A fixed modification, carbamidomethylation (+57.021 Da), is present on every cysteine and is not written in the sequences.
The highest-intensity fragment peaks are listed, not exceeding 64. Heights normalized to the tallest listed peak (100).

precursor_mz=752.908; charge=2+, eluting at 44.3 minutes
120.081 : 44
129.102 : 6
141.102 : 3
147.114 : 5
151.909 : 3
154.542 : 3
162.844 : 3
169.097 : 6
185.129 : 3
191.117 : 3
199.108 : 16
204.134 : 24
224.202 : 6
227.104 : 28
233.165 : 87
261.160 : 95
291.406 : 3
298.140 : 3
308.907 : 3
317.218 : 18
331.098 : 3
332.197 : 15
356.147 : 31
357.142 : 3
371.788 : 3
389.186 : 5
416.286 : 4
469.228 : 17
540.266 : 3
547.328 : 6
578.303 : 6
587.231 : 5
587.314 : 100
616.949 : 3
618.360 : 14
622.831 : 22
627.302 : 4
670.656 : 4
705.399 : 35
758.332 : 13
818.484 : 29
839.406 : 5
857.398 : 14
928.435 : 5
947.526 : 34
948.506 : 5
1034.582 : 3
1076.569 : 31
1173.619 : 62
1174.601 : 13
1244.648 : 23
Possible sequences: {"LFAPEEISAMVLGK": 0.99}
Cleavages seen: 12 of 13
Precursor neutral mass: 1503.801 Da
Annotation: 147.114 [y1] | 204.134 [y2] | 317.218 [y3] | 416.286 [y4] | 547.328 [y5] | 618.360 [y6] | 705.399 [y7] | 818.484 [y8] | 947.526 [y9] | 1076.569 [y10] | 1173.619 [y11] | 587.314 [y11++] | 1244.648 [y12] | 622.831 [y12++] | 261.160 [b2] | 332.197 [b3] | 129.102 [y1-H2O] | 578.303 [y11-H2O++] | 233.165 [a2] | 141.102 [internal-AP-CO] | 169.097 [internal-AP] | 199.108 [internal-PE-CO] | 227.104 [internal-PE] | 298.140 [internal-APE] | 356.147 [internal-PEE] | 389.186 [internal-SAMV] | 469.228 [internal-PEEI] | 627.302 [internal-PEEISA] | 120.081 [immonium F]

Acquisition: Biological source: Periplaneta americana. Sample conditions: material: brain tissue; treatment: commercial pesticide (Laxman Rekha). The sample was digested using trypsin. Data were collected with HCD fragmentation on Q Exactive.